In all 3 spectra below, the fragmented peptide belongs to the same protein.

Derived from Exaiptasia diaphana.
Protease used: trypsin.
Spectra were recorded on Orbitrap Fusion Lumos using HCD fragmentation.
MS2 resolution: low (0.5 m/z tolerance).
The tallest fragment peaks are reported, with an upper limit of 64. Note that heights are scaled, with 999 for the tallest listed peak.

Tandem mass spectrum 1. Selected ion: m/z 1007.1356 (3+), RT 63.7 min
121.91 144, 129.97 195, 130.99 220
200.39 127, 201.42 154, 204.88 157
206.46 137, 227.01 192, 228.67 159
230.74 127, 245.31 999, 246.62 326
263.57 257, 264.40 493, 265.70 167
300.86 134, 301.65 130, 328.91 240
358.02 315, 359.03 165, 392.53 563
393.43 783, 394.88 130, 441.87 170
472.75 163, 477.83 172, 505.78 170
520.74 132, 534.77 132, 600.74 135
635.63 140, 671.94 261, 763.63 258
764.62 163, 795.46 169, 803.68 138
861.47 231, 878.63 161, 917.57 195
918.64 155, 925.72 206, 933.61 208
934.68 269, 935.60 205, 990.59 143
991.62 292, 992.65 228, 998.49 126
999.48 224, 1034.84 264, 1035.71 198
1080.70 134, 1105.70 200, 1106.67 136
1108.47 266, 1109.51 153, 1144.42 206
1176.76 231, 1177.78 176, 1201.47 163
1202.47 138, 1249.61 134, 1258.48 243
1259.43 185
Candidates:
1. M[+15.9949]DEINDAFSLFDQEGDGKLDYKDIPK | 99%
Peak annotations:
| m/z | ion |
|---|---|
| 300.86 | y5++ |
| 763.63 | y6 +Y |
| 878.63 | y7 +D |
| 991.62 | y8 +L |
| 1176.76 | y10 +GK |
| 803.68 | y14++ |
| 934.68 | y16++ +FD |
| 1034.84 | y18++ +SL |
| 1108.47 | y19++ +F |
| 1201.47 | y21++ +DA |
| 1258.48 | y22++ +N |
| 392.53 | b3 +M[+15.9949]DE |
| 245.31 | b2-H2O |
| 764.62 | y6 isotope |
| 992.65 | y8 isotope |
| 1177.78 | y10 isotope |

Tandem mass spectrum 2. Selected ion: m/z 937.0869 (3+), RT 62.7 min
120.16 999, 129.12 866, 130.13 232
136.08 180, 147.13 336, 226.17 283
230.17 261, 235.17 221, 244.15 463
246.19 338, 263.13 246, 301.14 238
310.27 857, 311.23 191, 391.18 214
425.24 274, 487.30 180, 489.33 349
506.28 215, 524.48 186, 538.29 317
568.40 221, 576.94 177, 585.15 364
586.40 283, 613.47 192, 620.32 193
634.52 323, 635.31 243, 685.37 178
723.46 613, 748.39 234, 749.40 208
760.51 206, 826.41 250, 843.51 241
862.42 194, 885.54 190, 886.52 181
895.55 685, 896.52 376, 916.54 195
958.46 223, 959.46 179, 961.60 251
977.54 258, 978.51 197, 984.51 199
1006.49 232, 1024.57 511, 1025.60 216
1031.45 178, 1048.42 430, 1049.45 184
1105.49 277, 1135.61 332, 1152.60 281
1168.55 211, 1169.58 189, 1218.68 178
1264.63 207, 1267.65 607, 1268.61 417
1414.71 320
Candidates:
1. DKM[+15.9949]DEINDAFSLFDQEGDGKLDYK | 99%
Peak annotations:
| m/z | ion |
|---|---|
| 147.13 | y1 +K |
| 310.27 | y2 +Y |
| 425.24 | y3 +D |
| 538.29 | y4 +L |
| 723.46 | y6 +GK |
| 895.55 | y8 +GD |
| 1024.57 | y9 +E |
| 1152.60 | y10 +Q |
| 576.94 | y10++ |
| 1267.65 | y11 +D |
| 634.52 | y11++ |
| 1414.71 | y12 +F |
| 244.15 | b2 +DK |
| 391.18 | b3 +M[+15.9949] |
| 506.28 | b4 +D |
| 748.39 | b6 +EI |
| 862.42 | b7 +N |
| 489.33 | b8++ +D |
| 1048.42 | b9 +A |
| 129.12 | y1-H2O |
| 1006.49 | y9-H2O |
| 1135.61 | y10-NH3 |
| 226.17 | b2-H2O |
| 1264.63 | b11-H2O |
| 977.54 | b17-H2O++ or b8 |
| 1031.45 | b9-NH3 or y18++ |
| 120.16 | immonium F |
| 136.08 | immonium Y |
| 896.52 | y8 isotope |
| 1025.60 | y9 isotope |
| 1049.45 | b9 isotope |
| 1268.61 | y11 isotope |

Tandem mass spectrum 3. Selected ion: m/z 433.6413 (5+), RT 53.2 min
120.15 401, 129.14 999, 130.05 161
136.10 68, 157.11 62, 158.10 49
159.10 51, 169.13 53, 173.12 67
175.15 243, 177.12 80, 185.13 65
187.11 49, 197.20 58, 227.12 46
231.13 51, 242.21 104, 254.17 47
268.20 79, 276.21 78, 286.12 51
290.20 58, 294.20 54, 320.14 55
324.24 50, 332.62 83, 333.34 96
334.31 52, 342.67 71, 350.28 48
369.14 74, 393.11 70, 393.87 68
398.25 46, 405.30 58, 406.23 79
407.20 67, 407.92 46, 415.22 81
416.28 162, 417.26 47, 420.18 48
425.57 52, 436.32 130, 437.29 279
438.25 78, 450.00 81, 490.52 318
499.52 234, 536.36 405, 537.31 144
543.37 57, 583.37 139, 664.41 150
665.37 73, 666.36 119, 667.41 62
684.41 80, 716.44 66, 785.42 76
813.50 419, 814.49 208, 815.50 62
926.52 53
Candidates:
1. IKPPVKEDFIEGFKVFDR | 99%
Peak annotations:
| m/z | ion |
|---|---|
| 175.15 | y1 +R |
| 290.20 | y2 +D |
| 437.29 | y3 +F |
| 536.36 | y4 +V |
| 664.41 | y5 +K |
| 406.23 | y6++ +F |
| 499.52 | y8++ +EG |
| 242.21 | b2 +IK |
| 436.32 | b4 +PP |
| 157.11 | y1-H2O |
| 332.62 | y5++ or b6++ |
| 120.15 | immonium F |
| 438.25 | y3 isotope |
| 537.31 | y4 isotope |
| 665.37 | y5 isotope |

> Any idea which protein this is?
EF-hand domain-containing protein (A0A913X7K1).

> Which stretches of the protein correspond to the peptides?
DKMDEINDAFSLFDQEGDGKLDYK (7-30), MDEINDAFSLFDQEGDGKLDYKDIPK (9-34), IKPPVKEDFIEGFKVFDR (76-93).

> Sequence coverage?
Coverage by residue: 46 of 148 (31%).